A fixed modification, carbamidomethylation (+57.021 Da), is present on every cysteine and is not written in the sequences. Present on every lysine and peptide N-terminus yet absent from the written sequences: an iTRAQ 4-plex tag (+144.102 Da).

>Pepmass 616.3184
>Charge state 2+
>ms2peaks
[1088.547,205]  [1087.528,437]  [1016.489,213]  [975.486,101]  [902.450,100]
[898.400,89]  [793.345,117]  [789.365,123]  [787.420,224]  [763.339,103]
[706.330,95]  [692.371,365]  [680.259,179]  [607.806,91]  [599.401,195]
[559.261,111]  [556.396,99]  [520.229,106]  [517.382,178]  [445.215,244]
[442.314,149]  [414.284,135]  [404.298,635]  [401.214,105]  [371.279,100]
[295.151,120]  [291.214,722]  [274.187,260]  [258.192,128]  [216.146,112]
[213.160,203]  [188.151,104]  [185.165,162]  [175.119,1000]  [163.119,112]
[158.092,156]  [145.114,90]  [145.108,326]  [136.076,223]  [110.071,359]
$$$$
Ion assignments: Imm-H (110.071), cleaved tag (145.108), y1-NH3 (158.092), y1 (175.119), a1 (188.151), b1 (216.146), y2-NH3 (295.151), b3 (445.215), b4 (559.261), prec-NH3(2+) (607.806), b5 (706.330), y6 (787.420), b6-H2O (789.365), y7 (902.450), y8 (1016.489)
Rank 1: ANDNFTIHR [confident, 99%]
Molecular formula: C50[13C]3H82N17[15N]O16 | Monoisotopic mass: 1230.6227 Da | Precursor mass error: -0.4 ppm | Share of listed intensity explained: 39% | Bond coverage: 6 of 8 | Protein: von Willebrand factor A domain-containing protein 5A (Vwa5a, Q99KC8) | Species: Mus musculus | Measured neutral mass: 1230.622 Da | Residues the ladder does not order: T6-H8

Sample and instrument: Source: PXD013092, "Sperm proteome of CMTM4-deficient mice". Sample from Mus musculus. Sample details: material: sperm; itraq mix: Cmtm4 knockout and wild type. Digestion: trypsin. Note that the instrument was Q Exactive.